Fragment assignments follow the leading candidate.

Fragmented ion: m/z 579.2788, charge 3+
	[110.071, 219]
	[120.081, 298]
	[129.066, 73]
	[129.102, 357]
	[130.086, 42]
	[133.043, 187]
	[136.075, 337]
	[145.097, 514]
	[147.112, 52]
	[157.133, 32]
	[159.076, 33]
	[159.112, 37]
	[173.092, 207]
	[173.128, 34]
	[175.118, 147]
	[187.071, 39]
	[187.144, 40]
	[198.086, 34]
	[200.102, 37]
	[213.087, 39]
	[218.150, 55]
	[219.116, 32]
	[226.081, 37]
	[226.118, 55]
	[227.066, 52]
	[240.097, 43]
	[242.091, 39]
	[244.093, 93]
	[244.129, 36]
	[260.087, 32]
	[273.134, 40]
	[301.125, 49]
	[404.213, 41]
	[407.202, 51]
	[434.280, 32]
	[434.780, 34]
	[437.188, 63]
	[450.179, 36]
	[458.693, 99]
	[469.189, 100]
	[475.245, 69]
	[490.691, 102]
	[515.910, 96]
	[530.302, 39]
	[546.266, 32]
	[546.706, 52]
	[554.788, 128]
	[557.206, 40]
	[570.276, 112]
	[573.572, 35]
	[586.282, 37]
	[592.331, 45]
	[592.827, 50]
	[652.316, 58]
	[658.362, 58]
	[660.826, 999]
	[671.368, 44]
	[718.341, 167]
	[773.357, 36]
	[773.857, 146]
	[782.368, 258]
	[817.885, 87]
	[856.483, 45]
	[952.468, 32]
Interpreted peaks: Y immonium at 136.08 | a2 at 145.10 | b2 at 173.09 | y1 at 175.12 | AQ internal at 200.10 | DP internal at 213.09 | QD internal at 244.09 | y4 at 530.30 | y8 2+ at 554.79 | y10-NH3 2+ at 652.32 | y5 at 658.36 | y10 2+ at 660.83 | y11 2+ at 718.34 | y12-H2O 2+ at 773.36 | y12-NH3 2+ at 773.86 | y12 2+ at 782.37 | y13 2+ at 817.89 | y7 at 952.47
Assignment: TAQDPDRYMQQNIR, confident, 99%
Monoisotopic mass: 1734.8108 Da; Matched intensity: 52%; Source protein: Cadherin-2 (CDH2, P19022); Protein positions: 520-533; Measured neutral mass: 1734.815 Da

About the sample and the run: Sample organism: Homo sapiens. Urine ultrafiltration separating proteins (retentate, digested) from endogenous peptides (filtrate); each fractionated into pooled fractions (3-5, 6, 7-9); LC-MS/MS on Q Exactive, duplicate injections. The sample: material: urine; clinical group: healthy; extract: protein fraction (ultrafiltration retentate, digested); fraction: fraction 6; method: LC-MS/MS, Q Exactive. Fragmentation used: HCD.